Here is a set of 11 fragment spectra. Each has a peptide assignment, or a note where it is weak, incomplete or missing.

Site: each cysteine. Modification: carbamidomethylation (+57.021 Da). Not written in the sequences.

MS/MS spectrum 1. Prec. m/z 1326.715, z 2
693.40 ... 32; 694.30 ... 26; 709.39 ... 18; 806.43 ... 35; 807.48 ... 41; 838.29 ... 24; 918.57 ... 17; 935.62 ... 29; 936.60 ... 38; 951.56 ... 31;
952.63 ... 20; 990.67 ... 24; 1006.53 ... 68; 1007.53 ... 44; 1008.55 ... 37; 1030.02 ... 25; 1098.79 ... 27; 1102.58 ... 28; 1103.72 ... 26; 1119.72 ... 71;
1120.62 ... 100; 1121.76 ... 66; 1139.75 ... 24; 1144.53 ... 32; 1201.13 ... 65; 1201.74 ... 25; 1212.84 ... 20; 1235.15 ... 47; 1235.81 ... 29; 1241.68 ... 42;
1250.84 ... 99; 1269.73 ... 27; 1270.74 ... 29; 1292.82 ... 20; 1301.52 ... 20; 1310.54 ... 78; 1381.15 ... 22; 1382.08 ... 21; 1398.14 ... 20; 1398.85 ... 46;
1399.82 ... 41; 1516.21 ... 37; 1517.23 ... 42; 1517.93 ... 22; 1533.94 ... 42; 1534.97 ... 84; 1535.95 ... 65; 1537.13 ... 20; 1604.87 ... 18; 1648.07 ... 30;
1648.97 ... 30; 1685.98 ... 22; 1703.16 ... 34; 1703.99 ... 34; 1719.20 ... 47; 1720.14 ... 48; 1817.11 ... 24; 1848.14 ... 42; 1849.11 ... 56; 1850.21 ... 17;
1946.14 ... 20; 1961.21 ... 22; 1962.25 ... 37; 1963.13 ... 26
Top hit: ANHEQIIEAIK(+8)EMSVLELNDLVK(+8)
Conf.: 85%
Order not fixed by the main ion series: A1-I6, K11-V15, L16-E17, L18-K23
Peak assignments:
m/z 693.40: b6
m/z 709.39: y6
m/z 806.43: b7
m/z 918.57: b8-NH3
m/z 935.62: b8
m/z 951.56: y8
m/z 952.63: y8 13C
m/z 1006.53: b9
m/z 1007.53: b9 13C
m/z 1102.58: b10-NH3
m/z 1119.72: b10
m/z 1533.94: y13

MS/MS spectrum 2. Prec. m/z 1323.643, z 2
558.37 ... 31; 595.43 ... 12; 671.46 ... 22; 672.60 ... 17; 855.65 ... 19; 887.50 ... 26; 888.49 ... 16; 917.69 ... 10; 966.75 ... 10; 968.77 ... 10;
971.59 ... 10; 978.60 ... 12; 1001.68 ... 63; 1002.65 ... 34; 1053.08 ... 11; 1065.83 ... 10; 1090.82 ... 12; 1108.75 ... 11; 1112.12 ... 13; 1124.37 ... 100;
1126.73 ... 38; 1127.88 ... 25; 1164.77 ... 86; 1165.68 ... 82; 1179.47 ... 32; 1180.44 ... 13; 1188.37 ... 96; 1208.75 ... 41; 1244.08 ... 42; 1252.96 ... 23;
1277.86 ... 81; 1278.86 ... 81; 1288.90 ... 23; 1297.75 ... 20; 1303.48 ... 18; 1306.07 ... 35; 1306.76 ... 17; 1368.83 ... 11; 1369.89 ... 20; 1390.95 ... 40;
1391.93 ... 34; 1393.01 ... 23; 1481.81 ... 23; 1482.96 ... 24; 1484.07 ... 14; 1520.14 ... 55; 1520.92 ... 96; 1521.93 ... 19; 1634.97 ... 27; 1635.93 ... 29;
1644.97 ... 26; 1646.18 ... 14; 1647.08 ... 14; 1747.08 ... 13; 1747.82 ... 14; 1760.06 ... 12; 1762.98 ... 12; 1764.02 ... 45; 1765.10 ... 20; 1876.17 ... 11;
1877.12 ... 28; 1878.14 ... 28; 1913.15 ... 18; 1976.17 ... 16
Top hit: AAEKPGSEIQDEILYNSEIGYYR via the M+1 peak
Conf.: 65%
Alternative assignments: AAEKPGSEIQDEILYN(deam)SEIGYYR (prob. 30%)
The extra dalton could be deamidation or an isotope peak.
Peak assignments, taking the likeliest candidate:
m/z 558.37: y4
m/z 671.46: y5
m/z 855.65: a9
m/z 887.50: y7
m/z 888.49: y7 13C
m/z 1001.68: y8
m/z 1002.65: y8 13C
m/z 1108.75: b11-H2O
m/z 1126.73: b11
m/z 1127.88: b11 13C
m/z 1164.77: y9
m/z 1277.86: y10
m/z 1278.86: y10 13C
m/z 1368.83: b13
m/z 1390.95: y11
m/z 1391.93: y11 13C
m/z 1481.81: b14
m/z 1482.96: b14 13C
m/z 1520.14: y12
m/z 1634.97: y13
m/z 1635.93: y13 13C
m/z 1644.97: b15
m/z 1762.98: y14
m/z 1876.17: y15

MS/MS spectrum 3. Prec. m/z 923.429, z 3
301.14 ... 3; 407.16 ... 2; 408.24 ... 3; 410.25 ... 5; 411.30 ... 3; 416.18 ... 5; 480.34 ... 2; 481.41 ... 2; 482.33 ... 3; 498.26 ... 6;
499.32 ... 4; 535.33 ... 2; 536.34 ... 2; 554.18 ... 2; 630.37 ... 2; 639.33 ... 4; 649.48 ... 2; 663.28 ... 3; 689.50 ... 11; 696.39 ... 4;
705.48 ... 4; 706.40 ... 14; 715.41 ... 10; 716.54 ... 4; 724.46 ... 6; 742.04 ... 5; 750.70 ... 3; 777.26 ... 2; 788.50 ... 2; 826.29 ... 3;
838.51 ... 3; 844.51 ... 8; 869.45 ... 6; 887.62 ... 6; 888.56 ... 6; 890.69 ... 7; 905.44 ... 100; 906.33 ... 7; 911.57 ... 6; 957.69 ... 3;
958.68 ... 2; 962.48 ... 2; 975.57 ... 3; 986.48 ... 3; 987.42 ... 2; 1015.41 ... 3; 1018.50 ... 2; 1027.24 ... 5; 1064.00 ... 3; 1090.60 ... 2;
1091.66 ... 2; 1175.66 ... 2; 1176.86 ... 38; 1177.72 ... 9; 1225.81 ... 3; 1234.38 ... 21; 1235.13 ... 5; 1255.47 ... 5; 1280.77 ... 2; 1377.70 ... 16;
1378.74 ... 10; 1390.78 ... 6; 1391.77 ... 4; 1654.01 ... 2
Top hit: YHDPETNEKYIPYCIEPSLGADR via the M+1 peak
Conf.: 98%
Order not fixed by the main ion series: Y1-H2, P4-E8, K9-Y10, P12-C14, P17-R23
Peak assignments:
m/z 301.14: b2
m/z 416.18: b3
m/z 639.33: b10++
m/z 689.50: y12++
m/z 715.41: y7
m/z 716.54: y7 13C
m/z 844.51: y8
m/z 905.44: b14++
m/z 957.69: y9
m/z 958.68: y9 13C
m/z 986.48: b8
m/z 987.42: b8 13C
m/z 1027.24: b16++
m/z 1176.86: y20++
m/z 1234.38: y21++
m/z 1377.70: y12
m/z 1378.74: y12 13C
m/z 1390.78: b11
m/z 1391.77: b11 13C

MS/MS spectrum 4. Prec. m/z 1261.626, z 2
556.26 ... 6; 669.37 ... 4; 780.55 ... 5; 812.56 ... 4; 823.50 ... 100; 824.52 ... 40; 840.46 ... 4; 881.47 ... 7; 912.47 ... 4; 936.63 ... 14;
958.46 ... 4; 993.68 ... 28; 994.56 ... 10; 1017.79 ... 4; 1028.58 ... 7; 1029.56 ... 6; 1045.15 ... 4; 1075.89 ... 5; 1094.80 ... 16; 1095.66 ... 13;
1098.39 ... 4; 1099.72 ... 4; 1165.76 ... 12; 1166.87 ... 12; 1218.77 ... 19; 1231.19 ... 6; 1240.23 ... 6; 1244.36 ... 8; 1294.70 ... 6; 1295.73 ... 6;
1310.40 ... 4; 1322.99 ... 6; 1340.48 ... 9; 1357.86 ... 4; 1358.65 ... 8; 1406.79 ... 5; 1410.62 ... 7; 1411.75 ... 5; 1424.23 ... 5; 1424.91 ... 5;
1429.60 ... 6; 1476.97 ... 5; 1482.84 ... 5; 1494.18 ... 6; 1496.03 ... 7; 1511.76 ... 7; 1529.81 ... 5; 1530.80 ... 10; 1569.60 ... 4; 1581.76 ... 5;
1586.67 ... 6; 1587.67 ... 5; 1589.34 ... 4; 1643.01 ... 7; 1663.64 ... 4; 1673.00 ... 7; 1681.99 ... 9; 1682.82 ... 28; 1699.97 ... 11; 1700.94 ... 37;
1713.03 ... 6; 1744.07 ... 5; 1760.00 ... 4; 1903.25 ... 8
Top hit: SLETFTMAFAEEATGIPESELIK(+8)
Conf.: 90%
Order not fixed by the main ion series: S1-M7, P17-K23
Peak assignments:
m/z 812.56: y15-H2O++
m/z 823.50: y7
m/z 824.52: y7 13C
m/z 881.47: b8
m/z 936.63: y8
m/z 993.68: y9
m/z 994.56: y9 13C
m/z 1028.58: b9
m/z 1094.80: y10
m/z 1095.66: y10 13C
m/z 1099.72: b10
m/z 1165.76: y11
m/z 1294.70: y12
m/z 1295.73: y12 13C
m/z 1406.79: y13-NH3
m/z 1476.97: y14-H2O
m/z 1511.76: b14-H2O
m/z 1529.81: b14
m/z 1586.67: b15
m/z 1587.67: b15 13C
m/z 1681.99: b16-H2O
m/z 1682.82: b16-NH3
m/z 1699.97: b16
m/z 1713.03: y16

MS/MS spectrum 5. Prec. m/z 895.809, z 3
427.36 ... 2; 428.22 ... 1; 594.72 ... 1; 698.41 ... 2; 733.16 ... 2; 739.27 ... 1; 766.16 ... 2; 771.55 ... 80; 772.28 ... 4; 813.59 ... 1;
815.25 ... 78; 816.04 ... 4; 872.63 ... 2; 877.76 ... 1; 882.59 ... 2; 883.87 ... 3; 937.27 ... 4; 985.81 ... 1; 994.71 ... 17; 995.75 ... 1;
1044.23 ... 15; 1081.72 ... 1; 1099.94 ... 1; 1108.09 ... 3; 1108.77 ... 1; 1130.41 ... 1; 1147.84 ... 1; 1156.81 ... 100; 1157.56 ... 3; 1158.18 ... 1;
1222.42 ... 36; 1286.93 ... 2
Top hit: LEMPQVDEAELLEGLK(+8)QLVDIER(+10)
Conf.: 50%
Alternative assignments: LEMPQVDEAELLEGLK(+8)QLVDLER(+10) (prob. 50%)
The sequence fits with Ile and with Leu.
Peak assignments, taking the likeliest candidate:
m/z 771.55: y20+++
m/z 815.25: y21+++
m/z 937.27: y16++
m/z 994.71: y17++
m/z 1044.23: y18++
m/z 1108.09: y19++
m/z 1156.81: y20++
m/z 1222.42: y21++

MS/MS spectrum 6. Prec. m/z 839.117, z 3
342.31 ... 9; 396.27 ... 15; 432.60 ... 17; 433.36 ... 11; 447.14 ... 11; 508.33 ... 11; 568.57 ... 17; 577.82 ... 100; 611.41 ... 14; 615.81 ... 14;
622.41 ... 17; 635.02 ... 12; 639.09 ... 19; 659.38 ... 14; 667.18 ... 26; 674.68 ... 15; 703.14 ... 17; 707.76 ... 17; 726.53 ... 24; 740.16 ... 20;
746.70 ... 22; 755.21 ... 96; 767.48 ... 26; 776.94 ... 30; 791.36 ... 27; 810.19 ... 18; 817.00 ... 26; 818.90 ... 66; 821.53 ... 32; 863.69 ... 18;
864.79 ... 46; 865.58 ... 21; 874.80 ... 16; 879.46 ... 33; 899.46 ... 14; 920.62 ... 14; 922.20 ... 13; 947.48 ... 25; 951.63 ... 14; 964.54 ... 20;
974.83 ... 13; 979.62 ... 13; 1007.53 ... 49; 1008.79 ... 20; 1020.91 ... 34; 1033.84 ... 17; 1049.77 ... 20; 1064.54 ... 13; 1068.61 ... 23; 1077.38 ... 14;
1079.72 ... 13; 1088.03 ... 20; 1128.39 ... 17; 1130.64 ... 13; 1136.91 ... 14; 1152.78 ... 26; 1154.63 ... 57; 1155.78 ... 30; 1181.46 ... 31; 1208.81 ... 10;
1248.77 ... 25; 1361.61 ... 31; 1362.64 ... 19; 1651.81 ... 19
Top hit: METLFSGIQPSGIPTIGNYIGALK(+8)
Conf.: 90%
Order not fixed by the main ion series: M1-E2, T3-L4, S6-I8, P10-G12, P14-I20, G21-L23
Peak assignments:
m/z 396.27: y4
m/z 577.82: y11++
m/z 615.81: b12-H2O++
m/z 622.41: b5
m/z 755.21: y15++
m/z 810.19: y16-H2O++
m/z 818.90: y16++
m/z 879.46: b8
m/z 947.48: y19++
m/z 1007.53: b9
m/z 1020.91: y20++
m/z 1128.39: y22++
m/z 1154.63: y11
m/z 1155.78: y11 13C
m/z 1181.46: b23++
m/z 1248.77: b12
m/z 1361.61: b13
m/z 1362.64: b13 13C

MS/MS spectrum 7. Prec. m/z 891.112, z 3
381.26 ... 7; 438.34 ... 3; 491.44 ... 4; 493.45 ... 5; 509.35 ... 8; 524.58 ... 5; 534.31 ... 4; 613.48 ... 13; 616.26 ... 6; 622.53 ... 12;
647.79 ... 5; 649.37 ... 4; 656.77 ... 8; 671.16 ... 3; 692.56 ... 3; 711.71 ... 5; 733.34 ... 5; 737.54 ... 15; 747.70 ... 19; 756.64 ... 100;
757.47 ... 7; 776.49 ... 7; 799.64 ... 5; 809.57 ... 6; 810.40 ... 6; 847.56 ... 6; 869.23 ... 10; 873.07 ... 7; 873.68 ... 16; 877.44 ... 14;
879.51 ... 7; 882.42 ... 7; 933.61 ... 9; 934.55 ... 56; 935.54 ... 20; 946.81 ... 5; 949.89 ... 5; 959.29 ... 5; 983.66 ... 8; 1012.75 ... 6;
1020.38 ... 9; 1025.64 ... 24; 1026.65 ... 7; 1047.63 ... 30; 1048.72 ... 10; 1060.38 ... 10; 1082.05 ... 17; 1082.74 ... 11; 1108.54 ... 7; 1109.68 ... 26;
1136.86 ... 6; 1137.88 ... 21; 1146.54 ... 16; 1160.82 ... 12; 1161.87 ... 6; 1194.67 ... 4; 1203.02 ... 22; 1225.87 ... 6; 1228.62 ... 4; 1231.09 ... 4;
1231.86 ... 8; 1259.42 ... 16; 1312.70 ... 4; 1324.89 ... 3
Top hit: PGIIQIDDMNQSQALIGNNDEHLK(+8)
Conf.: 99%
Order not fixed by the main ion series: P1-I4, D8-M9, N10-Q11, D20-K24
Peak assignments:
m/z 381.26: b4
m/z 491.44: b5-H2O
m/z 509.35: b5
m/z 613.48: b11++
m/z 622.53: b6
m/z 649.37: y5
m/z 656.77: b12++
m/z 737.54: b7
m/z 747.70: b14-H2O++
m/z 756.64: b14++
m/z 877.44: y7
m/z 934.55: y8
m/z 935.54: y8 13C
m/z 983.66: b9
m/z 1025.64: y18++
m/z 1047.63: y9
m/z 1048.72: y9 13C
m/z 1082.05: y19++
m/z 1146.54: y20++
m/z 1160.82: y10
m/z 1161.87: y10 13C
m/z 1203.02: y21++ or b22++
m/z 1231.86: y11
m/z 1259.42: y22++ or b23++
m/z 1312.70: b12

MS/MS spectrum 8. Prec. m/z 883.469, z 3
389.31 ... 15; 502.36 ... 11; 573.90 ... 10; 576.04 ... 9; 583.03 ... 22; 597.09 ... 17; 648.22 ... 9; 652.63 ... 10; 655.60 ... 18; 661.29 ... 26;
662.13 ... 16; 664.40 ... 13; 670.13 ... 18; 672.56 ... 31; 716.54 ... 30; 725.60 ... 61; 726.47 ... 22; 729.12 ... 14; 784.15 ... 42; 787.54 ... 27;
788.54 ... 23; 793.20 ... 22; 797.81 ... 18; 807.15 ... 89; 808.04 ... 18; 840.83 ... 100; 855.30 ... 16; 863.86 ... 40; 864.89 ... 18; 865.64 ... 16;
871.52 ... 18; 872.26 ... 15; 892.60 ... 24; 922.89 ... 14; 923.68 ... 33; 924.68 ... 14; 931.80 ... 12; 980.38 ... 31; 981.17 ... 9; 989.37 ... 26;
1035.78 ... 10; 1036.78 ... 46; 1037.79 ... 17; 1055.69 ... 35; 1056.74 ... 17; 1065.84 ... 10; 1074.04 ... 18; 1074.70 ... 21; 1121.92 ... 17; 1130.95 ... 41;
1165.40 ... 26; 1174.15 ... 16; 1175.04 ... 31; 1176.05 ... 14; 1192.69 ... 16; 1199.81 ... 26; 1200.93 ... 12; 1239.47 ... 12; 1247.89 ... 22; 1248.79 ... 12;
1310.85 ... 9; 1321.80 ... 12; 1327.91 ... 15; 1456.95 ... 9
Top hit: EGLPLR(+10)SEYHEQYLK(+8)DAVLSFK(+8)
Conf.: 99%
Order not fixed by the main ion series: G2-L3, P4-E8, A17-V18
Peak assignments:
m/z 389.31: y3
m/z 502.36: y4
m/z 597.09: b10++
m/z 661.29: b11++
m/z 664.40: y11++
m/z 672.56: y6
m/z 716.54: b18+++ or b12-H2O++
m/z 725.60: b12++
m/z 729.12: y12++
m/z 784.15: y19+++
m/z 787.54: y7
m/z 797.81: y13++
m/z 807.15: b13++
m/z 840.83: y21+++
m/z 863.86: b14++
m/z 892.60: b8
m/z 923.68: y8
m/z 924.68: y8 13C
m/z 931.80: b15++
m/z 980.38: b16-H2O++
m/z 989.37: b16++
m/z 1036.78: y9
m/z 1037.79: y9 13C
m/z 1055.69: b9
m/z 1056.74: b9 13C
m/z 1074.04: b18++
m/z 1121.92: b19-H2O++
m/z 1130.95: b19++
m/z 1165.40: b20-H2O++
m/z 1174.15: b20++
m/z 1175.04: y19++
m/z 1192.69: b10
m/z 1199.81: y10
m/z 1200.93: y10 13C
m/z 1247.89: b21++
m/z 1310.85: y11-NH3
m/z 1321.80: b11
m/z 1327.91: y11
m/z 1456.95: y12

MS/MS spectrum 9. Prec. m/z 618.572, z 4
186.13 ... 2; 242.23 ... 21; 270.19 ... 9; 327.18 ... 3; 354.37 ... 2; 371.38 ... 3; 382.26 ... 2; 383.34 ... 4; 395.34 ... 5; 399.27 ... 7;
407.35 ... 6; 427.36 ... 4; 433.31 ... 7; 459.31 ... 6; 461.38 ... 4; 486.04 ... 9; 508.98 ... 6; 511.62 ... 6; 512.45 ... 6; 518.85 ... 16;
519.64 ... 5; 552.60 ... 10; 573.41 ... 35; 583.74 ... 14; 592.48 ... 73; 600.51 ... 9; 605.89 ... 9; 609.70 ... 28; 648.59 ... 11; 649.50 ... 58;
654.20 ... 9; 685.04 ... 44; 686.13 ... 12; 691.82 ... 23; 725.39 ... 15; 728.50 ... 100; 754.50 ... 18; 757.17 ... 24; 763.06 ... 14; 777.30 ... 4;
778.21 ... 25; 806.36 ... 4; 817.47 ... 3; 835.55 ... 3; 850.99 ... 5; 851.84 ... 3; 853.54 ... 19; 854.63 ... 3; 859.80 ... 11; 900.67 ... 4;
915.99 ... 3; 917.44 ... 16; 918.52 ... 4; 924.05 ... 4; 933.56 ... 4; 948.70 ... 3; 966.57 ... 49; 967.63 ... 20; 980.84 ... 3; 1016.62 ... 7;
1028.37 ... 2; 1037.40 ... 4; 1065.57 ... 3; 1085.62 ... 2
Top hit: GQNVLLEYVSANPTGDLHIGHAR(+10)
Conf.: 99%
Order not fixed by the main ion series: G1-Q2, N3-V4, P13-D16, L17-R23
Peak assignments:
m/z 186.13: b2
m/z 399.27: b4
m/z 407.35: y7++
m/z 486.04: y14+++
m/z 512.45: b5
m/z 573.41: y16+++
m/z 592.48: y11++
m/z 649.50: y12++
m/z 654.20: y18+++
m/z 685.04: y13++
m/z 691.82: y19+++
m/z 728.50: y14++
m/z 754.50: b7
m/z 763.06: y21+++ or b22+++
m/z 778.21: y15++
m/z 859.80: y16++
m/z 917.44: b8
m/z 918.52: b8 13C
m/z 924.05: y17++
m/z 1016.62: b9
m/z 1085.62: b10-H2O

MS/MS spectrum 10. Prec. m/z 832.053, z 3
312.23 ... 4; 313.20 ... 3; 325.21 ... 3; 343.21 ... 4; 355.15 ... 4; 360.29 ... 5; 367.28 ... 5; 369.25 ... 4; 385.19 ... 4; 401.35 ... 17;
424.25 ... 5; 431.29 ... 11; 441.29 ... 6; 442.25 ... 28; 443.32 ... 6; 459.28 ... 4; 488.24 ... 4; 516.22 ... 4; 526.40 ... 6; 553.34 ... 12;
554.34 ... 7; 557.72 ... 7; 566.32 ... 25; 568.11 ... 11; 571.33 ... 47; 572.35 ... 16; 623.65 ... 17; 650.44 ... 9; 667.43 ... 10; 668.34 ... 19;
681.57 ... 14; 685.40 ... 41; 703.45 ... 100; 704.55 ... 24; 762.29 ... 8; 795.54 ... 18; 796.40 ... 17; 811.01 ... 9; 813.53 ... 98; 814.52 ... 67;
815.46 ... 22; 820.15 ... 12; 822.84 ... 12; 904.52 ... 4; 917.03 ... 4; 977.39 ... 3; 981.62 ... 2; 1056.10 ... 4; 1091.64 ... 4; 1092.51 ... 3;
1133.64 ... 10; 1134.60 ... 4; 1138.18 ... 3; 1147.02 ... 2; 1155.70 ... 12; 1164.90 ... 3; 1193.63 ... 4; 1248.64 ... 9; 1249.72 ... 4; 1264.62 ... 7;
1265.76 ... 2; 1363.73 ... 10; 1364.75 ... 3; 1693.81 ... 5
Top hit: AR(+10)AESHLENDDDNTDIHR(+10)AER(+10)
Conf.: 90%
Order not fixed by the main ion series: A1-H6, L7-E8, N9-D10, N13-D15, I16-R18, A19-E20
Peak assignments:
m/z 367.28: y3-H2O
m/z 385.19: y3
m/z 401.35: y6++
m/z 566.32: y9++
m/z 568.11: y14-H2O+++
m/z 623.65: y10++
m/z 681.57: y11++
m/z 904.52: b8
m/z 917.03: y15++
m/z 1133.64: b10
m/z 1134.60: b10 13C
m/z 1155.70: b20++
m/z 1248.64: b11
m/z 1249.72: b11 13C
m/z 1363.73: b12
m/z 1364.75: b12 13C
m/z 1693.81: b15

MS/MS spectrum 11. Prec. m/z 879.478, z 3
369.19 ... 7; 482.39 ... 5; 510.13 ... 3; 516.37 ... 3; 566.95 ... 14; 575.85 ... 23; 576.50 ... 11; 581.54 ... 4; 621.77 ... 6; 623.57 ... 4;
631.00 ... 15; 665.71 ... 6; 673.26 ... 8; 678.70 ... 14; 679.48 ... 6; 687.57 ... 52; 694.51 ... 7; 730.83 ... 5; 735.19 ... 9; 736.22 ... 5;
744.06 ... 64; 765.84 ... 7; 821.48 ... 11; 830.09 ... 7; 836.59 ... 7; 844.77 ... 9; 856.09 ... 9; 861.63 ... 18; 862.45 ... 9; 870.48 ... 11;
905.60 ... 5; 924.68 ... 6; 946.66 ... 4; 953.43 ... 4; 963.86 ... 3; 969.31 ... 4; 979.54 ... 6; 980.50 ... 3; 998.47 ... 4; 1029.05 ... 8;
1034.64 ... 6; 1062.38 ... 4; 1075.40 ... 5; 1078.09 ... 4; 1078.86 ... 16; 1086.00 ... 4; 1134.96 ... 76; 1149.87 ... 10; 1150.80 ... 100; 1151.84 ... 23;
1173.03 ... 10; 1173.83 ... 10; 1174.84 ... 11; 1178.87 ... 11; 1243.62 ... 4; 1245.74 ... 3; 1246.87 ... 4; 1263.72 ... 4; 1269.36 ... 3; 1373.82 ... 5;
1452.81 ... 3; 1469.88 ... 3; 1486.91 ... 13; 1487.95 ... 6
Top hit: QIVQAHPMGGIQIIPETNQVISPR(+10)
Conf.: 90%
Order not fixed by the main ion series: Q1-M8, G9-I11, P15-E16, T17-Q19, S22-R24
Peak assignments:
m/z 369.19: y3
m/z 482.39: y4
m/z 566.95: b11++
m/z 575.85: y10++
m/z 581.54: y5
m/z 631.00: b12++
m/z 687.57: b13++
m/z 735.19: b14-H2O++
m/z 744.06: b14++
m/z 905.60: b8
m/z 924.68: y8
m/z 1078.09: b20++
m/z 1134.96: b21++
m/z 1150.80: y10
m/z 1151.84: y10 13C
m/z 1243.62: b12-NH3
m/z 1263.72: y11
m/z 1373.82: b13
m/z 1486.91: b14
m/z 1487.95: b14 13C

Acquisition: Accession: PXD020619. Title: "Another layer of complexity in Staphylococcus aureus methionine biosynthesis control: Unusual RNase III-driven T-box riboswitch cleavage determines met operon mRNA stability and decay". Organism: Staphylococcus aureus subsp. aureus str. Newman. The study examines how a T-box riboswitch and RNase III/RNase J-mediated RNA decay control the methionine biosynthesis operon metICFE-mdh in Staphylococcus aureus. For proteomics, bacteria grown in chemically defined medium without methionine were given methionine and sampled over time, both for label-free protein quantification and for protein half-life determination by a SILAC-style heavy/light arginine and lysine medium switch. The proteins were cleaved with trypsin. The fragment scans are low resolution (about ±0.5 m/z).